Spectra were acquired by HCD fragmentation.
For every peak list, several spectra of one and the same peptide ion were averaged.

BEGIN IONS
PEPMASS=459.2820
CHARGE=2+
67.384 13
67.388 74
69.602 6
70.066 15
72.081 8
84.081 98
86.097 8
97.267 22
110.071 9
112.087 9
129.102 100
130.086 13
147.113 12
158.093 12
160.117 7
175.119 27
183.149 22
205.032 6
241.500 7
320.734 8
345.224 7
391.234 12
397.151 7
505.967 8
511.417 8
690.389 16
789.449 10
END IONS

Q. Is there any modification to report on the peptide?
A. No modification to report.

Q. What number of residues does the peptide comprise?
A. Length: 8 residues.

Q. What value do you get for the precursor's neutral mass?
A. The calculation (m/z − 1.00728) × 2 returns 916.549 Da.

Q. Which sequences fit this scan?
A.
1. KVGNKPFK [near certain]

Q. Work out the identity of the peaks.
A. y1-H2O = 129.102, K-NH3 immonium = 84.081, y6 = 690.389, P immonium = 70.066, y1-NH3 = 130.086, y1 = 147.113, y3 = 391.234, y7 = 789.449, V immonium = 72.081

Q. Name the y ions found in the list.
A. y1, y3, y6 and y7.